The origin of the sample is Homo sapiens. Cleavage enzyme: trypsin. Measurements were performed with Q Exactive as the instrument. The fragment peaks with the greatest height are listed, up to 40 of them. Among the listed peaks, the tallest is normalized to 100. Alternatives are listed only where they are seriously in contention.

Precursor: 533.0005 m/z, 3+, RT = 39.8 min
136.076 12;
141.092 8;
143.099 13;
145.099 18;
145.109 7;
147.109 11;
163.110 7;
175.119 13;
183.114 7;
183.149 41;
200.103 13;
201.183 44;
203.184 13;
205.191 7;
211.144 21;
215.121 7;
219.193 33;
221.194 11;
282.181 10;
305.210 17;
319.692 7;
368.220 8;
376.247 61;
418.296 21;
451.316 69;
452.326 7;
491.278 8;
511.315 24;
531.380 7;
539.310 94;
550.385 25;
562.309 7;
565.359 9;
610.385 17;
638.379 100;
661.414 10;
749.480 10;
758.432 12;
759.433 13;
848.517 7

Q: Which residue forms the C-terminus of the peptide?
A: Lysine (K).

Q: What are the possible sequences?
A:
1) (+304.21)-AYVPIAQVK(+304.21)	99%

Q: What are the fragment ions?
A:
b_3: 638.379
b_2: 539.310
y_1: 451.316
b_1: 376.247
int PI-CO: 183.149
y_2: 550.385
a_2: 511.315
int PI: 211.144
whole tag: 305.210
a_3: 610.385
int AQ: 200.103
imm Y: 136.076
y_4: 749.480
y_3-NH3: 661.414
int PIA: 282.181
b_5: 848.517

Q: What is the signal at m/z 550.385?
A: At m/z 550.385: y_2, corresponding to the last 2 residues (VK), charge 1+.

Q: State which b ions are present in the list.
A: b1, b2, b3 and b5.

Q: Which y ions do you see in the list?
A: y1, y2 and y4.